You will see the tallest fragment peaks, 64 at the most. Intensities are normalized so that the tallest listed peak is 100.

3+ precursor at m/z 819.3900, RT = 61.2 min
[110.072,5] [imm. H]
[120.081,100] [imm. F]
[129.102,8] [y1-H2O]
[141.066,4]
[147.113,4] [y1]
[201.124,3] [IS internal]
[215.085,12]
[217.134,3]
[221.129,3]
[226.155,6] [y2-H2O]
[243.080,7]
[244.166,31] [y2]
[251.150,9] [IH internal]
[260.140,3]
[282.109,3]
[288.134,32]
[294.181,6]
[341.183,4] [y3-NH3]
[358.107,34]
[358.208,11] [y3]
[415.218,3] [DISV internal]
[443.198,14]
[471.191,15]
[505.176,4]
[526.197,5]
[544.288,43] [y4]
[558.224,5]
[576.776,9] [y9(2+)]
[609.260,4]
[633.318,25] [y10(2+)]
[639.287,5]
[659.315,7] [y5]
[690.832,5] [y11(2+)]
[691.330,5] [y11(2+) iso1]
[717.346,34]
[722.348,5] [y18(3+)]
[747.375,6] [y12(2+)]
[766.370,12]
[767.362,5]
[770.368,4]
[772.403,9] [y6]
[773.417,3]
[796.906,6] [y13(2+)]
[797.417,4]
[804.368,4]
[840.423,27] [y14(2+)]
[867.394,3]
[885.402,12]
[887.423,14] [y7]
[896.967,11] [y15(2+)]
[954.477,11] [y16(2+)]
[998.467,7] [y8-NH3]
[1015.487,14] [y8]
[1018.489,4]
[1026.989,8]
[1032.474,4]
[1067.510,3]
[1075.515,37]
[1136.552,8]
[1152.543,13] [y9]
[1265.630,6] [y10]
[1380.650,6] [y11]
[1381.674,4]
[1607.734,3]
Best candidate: (carb)-TFPC(cam)DISVLDIHQDLDWNPK
Assignment confidence: 99%
Mods: carbamylation on the N-terminus and carbamidomethylation on C4 | Elemental formula: C109H162N28O35S | Theoretical neutral mass: 2455.1478 Da | Backbone bonds with an ion: 17 of 19 | Observed mass: 2455.148 Da | Residues whose order the peaks leave open: T1-F2, P3-C4

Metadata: The sample comes from Homo sapiens. Fragmented by HCD.